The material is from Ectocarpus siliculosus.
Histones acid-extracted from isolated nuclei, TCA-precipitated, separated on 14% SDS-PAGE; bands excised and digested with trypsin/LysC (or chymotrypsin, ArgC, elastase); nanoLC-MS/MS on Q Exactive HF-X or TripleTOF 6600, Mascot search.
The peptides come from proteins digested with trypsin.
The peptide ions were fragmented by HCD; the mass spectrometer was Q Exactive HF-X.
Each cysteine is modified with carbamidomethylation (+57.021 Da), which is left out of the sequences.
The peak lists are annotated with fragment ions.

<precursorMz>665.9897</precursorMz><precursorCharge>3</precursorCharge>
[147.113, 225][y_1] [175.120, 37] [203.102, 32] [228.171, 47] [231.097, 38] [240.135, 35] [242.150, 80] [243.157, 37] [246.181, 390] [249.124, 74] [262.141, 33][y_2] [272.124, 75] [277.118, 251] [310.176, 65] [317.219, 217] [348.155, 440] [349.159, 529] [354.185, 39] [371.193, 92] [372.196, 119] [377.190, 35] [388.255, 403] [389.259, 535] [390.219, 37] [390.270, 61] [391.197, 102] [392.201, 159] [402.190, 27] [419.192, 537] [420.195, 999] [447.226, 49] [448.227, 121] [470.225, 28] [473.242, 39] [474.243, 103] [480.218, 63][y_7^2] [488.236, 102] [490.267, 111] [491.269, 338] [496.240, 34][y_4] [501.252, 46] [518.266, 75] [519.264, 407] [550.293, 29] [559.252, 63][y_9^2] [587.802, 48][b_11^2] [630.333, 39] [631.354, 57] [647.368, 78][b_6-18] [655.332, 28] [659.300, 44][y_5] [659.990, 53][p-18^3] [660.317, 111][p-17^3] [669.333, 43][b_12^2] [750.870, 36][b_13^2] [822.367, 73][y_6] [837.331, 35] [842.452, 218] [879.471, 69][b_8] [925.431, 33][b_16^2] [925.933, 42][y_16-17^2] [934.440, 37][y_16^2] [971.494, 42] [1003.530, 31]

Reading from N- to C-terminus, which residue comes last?
Lysine [K].

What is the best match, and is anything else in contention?
- KPRPGEVDGTHYYFSDK	secure, 99%

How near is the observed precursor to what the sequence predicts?
Calculated m/z 665.9902 implies an error of -0.7 ppm.

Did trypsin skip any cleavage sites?
No missed sites.

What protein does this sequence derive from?
guanylate kinase (Esi_0182_0008, D8LGX2), residues 104 to 120.

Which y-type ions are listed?
y1, y2, y4, y5, y6, y7, y9 and y16.